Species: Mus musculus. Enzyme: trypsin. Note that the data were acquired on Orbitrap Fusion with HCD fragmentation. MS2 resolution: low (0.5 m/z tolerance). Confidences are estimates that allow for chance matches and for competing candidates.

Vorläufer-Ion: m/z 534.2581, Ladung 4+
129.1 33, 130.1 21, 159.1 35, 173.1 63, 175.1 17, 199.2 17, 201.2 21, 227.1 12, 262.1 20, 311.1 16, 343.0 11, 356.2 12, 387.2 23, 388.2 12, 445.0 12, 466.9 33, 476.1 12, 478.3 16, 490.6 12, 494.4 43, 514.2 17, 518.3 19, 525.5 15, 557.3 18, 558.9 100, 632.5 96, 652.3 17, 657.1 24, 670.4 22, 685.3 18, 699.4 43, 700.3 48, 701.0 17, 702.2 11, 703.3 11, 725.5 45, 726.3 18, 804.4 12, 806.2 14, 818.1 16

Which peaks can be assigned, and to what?
  159.1 imm W
  175.1 y1
  343.0 b6(2+)
  387.2 y3
  445.0 y7(2+)
  494.4 y8(2+)
  557.3 b5
  558.9 y9(2+)
  632.5 y10(2+)
  685.3 b6
  725.5 y11(2+)
  818.1 y13(2+)

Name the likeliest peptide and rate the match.
M(ox)QSHGQWFEVDRTEVIR
Probability correct: 0.99

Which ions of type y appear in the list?
y1, y3, y7, y8, y9, y10, y11 and y13.